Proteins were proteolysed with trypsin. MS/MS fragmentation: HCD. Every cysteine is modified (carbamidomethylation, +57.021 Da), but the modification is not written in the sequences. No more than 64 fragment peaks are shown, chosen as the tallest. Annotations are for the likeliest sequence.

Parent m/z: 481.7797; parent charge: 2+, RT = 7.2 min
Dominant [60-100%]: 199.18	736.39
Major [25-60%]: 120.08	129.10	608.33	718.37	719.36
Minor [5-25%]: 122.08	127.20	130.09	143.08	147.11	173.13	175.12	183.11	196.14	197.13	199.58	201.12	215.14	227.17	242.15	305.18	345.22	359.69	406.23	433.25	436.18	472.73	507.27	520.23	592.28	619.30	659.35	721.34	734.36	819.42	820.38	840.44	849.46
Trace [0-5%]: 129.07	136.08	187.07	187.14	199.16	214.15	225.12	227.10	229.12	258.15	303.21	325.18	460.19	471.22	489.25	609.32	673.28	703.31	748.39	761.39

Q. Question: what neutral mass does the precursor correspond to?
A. Neutral mass = 2 × (m/z − 1.00728) = 961.545 Da.

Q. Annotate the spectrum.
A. 147.11 [y1 +K]; 305.18 [y3 +GT]; 406.23 [y4 +T]; 507.27 [y5 +T]; 608.33 [y6 +T]; 736.39 [y7 +Q]; 849.46 [y8 +I]; 227.17 [b2 +LI]; 129.10 [y1-H2O]; 130.09 [y1-NH3]; 718.37 [y7-H2O]; 719.36 [y7-NH3]; 359.69 [y7-H2O^2]; 199.18 [a2]; 214.15 [internal IQ-CO]; 242.15 [internal IQ]

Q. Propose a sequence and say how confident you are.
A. LIQTTTGTK [high, 99%]

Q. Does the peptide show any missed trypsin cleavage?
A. No.

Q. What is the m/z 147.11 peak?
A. That peak, m/z 147.11, is y1: the last residue (K), charge 1+.